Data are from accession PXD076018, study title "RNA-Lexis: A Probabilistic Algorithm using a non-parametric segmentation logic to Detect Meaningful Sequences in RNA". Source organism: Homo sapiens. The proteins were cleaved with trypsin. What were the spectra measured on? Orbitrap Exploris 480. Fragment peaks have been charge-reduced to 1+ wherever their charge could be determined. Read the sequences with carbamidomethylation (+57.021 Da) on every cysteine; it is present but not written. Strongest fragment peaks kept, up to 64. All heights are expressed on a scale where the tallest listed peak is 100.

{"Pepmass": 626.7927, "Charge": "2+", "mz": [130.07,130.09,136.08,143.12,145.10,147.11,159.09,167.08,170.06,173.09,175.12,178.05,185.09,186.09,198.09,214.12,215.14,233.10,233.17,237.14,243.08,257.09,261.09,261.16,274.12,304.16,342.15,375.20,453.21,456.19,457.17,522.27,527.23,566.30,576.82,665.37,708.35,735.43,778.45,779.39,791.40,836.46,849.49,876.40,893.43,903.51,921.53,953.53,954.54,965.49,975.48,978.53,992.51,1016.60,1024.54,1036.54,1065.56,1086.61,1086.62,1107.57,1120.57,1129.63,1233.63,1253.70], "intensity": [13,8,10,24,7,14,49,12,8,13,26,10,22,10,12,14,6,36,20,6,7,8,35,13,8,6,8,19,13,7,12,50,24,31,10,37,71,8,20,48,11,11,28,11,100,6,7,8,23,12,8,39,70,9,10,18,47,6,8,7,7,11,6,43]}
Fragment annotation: 175.12 y1+; 304.16 y2+; 375.20 y3+; 522.27 y4+; 708.35 y5+; 779.39 y6+; 893.43 y7+; 261.09 b2+; 876.40 y7-NH3+; 975.48 y8-NH3+; 243.08 b2-H2O+; 342.15 b3-H2O+; 456.19 b4-H2O+; 457.17 b4-NH3+; 527.23 b5-H2O+; 233.10 a2+; 186.09 internal NA; 214.12 internal VN; 159.09 imm(W)
Putative peptide: EMVNAWFAER - confident
Modifications: none; Molecular formula: C56H81N15O16S; Precursor error: +0.2 ppm; Explained intensity: 43%; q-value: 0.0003; Protein match: cGMP-specific 3',5'-cyclic phosphodiesterase (PDE5A, O76074); Protein's organism: Homo sapiens; Measured neutral mass: 1251.571 Da